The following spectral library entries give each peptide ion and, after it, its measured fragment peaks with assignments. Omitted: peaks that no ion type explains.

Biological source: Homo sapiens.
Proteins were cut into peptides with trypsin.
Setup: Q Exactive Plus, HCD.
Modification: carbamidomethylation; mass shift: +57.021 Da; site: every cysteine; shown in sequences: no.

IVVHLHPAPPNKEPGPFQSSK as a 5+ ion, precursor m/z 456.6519
(101.071, 98) [imm(Q)], (110.071, 305) [imm(H)], (120.081, 999) [imm(F)]
(127.087, 116) [int PG-CO], (129.102, 600) [y1-H2O], (130.086, 268) [y1-NH3]
(141.102, 214) [int PA-CO], (147.113, 368) [y1], (155.081, 97) [int PG]
(169.097, 128) [int PA], (185.165, 487) [a2], (213.160, 234) [b2]
(234.145, 206) [y2], (251.150, 135) [int HL], (309.157, 455) [int PPN]
(321.177, 357) [y3], (350.218, 132) [b6 2+], (398.745, 69) [b7 2+]
(431.227, 152) [y4-H2O], (432.208, 348) [y4-NH3], (434.264, 218) [b8 2+]
(449.231, 352) [y4], (449.290, 75) [b4], (487.275, 160) [int VHLH]
(529.630, 100) [b15 3+], (562.371, 84) [b5], (596.303, 165) [y5]
(623.311, 115) [int PNKEPG], (671.431, 73) [a6], (693.359, 88) [y6]
(699.429, 306) [b6], (847.426, 121) [y8], (867.521, 268) [b8]
Reliability: firm

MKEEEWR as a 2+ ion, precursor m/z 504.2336
(102.055, 102) [imm(E)], (104.053, 253) [imm(M)], (112.087, 71) [imm(R-NH3)]
(158.092, 129) [y1-NH3], (159.092, 54) [imm(W)], (175.119, 917) [y1]
(260.142, 74) [b2], (344.171, 52) [y2-NH3], (361.198, 360) [y2]
(389.185, 61) [b3], (430.201, 116) [y6-NH3 2+], (438.714, 210) [y6 2+]
(490.241, 104) [y3], (619.283, 305) [y4], (730.314, 149) [y5-H2O]
(748.325, 999) [y5], (876.420, 262) [y6]
Reliability: firm

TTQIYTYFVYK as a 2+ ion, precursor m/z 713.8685
(101.071, 929) [imm(Q)], (120.081, 937) [imm(F)], (129.102, 960) [y1-H2O]
(130.086, 701) [y1-NH3], (136.076, 999) [imm(Y)], (147.113, 590) [y1]
(175.107, 278) [a2], (185.092, 454) [b2-H2O], (203.103, 218) [b2]
(214.155, 229) [int QI-CO], (230.113, 204) [int TQ], (242.150, 230) [int QI]
(265.118, 180) [int YT], (310.176, 518) [y2], (311.139, 110) [int YF]
(313.151, 425) [b3-H2O], (331.161, 237) [b3], (409.247, 215) [y3]
(412.186, 238) [int TYF], (506.262, 142) [int TQIY], (511.252, 133) [int TYFV]
(556.313, 239) [y4], (575.251, 134) [int YTYF], (603.813, 110) [y9-H2O 2+]
(719.378, 207) [y5], (820.424, 350) [y6], (983.486, 576) [y7]
(1096.572, 238) [y8]
Reliability: firm

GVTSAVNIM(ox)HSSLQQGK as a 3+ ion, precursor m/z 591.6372
(101.071, 41) [imm(Q)], (110.072, 88) [imm(H)], (129.102, 999) [a2]
(130.086, 75) [y1-NH3], (147.113, 101) [y1], (157.097, 233) [b2]
(186.124, 45) [y2-H2O], (204.134, 158) [y2], (242.113, 122) [int TSA-H2O]
(258.145, 120) [b3], (260.123, 55) [int TSA], (285.155, 52) [int AVN]
(314.182, 49) [y3-H2O], (315.167, 72) [y3-NH3], (332.193, 75) [y3]
(442.734, 38) [y8 2+], (516.250, 33) [y9 2+], (597.814, 72) [y11-CH4SO 2+]
(629.815, 68) [y11 2+], (660.365, 79) [y6], (679.346, 81) [y12 2+]
(714.863, 50) [y13 2+], (726.382, 45) [y14-CH4SO 2+], (747.401, 134) [y7]
(758.377, 33) [y14 2+], (884.456, 137) [y8], (967.492, 91) [y9-CH4SO]
(1031.486, 60) [y9], (1258.631, 33) [y11]
Reliability: firm

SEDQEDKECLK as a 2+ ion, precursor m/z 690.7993
(102.055, 254) [imm(E)], (129.102, 999) [y1-H2O], (130.086, 483) [y1-NH3]
(147.113, 947) [y1], (189.087, 616) [a2], (217.082, 558) [b2]
(244.093, 340) [int DQ], (260.196, 267) [y2], (420.226, 264) [y3]
(516.740, 245) [y8-NH3 2+], (677.361, 186) [y5], (792.395, 267) [y6]
Reliability: firm

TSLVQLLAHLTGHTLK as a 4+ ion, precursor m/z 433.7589
(101.071, 233) [imm(Q)], (110.072, 903) [imm(H)], (129.102, 437) [y1-H2O]
(130.086, 367) [y1-NH3], (147.113, 510) [y1], (161.092, 999) [a2]
(171.076, 193) [b2-H2O], (173.128, 871) [int SL-CO], (185.165, 868) [int LV-CO]
(189.087, 612) [b2], (199.180, 226) [int LL-CO], (201.123, 377) [int SL]
(209.103, 327) [int AH], (213.159, 220) [int LV], (214.155, 232) [int QL-CO]
(227.175, 133) [int LL], (228.134, 425) [int VQ], (242.149, 192) [int QL]
(260.196, 182) [y2], (284.161, 383) [b3-H2O], (302.170, 217) [b3]
(322.188, 273) [int LAH], (341.217, 196) [int LVQ], (355.234, 143) [int QLL]
(361.243, 177) [y3], (444.755, 125) [y8-H2O 2+], (453.760, 463) [y8 2+]
(489.279, 220) [y9 2+], (545.821, 265) [y10 2+], (555.324, 254) [y5]
(602.361, 349) [y11 2+], (656.371, 515) [y6], (657.384, 398) [y12-H2O 2+]
(657.884, 433) [y12-NH3 2+], (715.925, 124) [y13 2+], (751.446, 113) [y7-H2O]
(769.456, 572) [y7], (906.515, 328) [y8], (977.544, 266) [y9]
(1090.625, 161) [y10]
Reliability: firm